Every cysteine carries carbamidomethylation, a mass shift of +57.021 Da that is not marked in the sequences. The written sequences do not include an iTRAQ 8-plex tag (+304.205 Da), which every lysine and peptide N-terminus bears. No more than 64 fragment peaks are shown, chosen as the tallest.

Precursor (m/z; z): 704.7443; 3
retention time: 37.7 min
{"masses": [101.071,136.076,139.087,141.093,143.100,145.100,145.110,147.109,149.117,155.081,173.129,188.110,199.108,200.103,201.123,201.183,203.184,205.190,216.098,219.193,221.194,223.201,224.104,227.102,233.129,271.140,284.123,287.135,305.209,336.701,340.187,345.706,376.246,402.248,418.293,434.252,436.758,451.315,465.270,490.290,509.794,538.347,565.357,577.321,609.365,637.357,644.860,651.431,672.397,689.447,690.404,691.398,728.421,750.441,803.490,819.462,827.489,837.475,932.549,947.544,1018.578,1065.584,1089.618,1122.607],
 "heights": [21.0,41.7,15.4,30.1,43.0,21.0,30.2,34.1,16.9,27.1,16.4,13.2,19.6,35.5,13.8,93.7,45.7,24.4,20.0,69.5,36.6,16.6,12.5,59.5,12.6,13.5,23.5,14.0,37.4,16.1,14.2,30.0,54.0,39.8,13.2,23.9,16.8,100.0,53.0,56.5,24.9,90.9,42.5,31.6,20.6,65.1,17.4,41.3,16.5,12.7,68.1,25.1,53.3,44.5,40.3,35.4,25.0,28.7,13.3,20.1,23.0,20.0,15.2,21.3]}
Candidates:
1. ANFISIN[Deamidated]GPELLSK: 99%
Mods: deamidation on N7
Molecular formula: C82[13C]14H158N22[15N]2O28
Calculated mass: 2111.2088 Da
Precursor error: +1.1 ppm
Intensity explained: 32%
Bonds covered: 10 of 13
Protein: Cell division protein (ftsH, B0JPM0)
Organism: Microcystis aeruginosa
Order not fixed by the main ion series: I6-N7, P9-L11
Marked peaks:
  284.123 internal-GPE
  305.209 whole tag
  340.187 internal-PEL
  376.246 b1
  451.315 y1
  490.290 b2
  538.347 y2
  609.365 a3
  637.357 b3
  651.431 y3
  750.441 b4
  819.462 b5-H2O
  837.475 b5
  932.549 b6-H2O
  1065.584 b7
  1122.607 b8

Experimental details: Sample organism: Microcystis aeruginosa. Experimental condition: strain: FACHB-905; material: cells; medium: BG-11 with varied phosphorus; time: 7 days; mixed conditions: phosphorus 5.4 mg/L (2 replicates), 0.054 mg/L (3 replicates), 0 mg/L (3 replicates); fraction: SCX fraction 5. Proteins were subjected to digestion with trypsin. For these measurements the instrument was Q Exactive HF and fragmentation was done by HCD.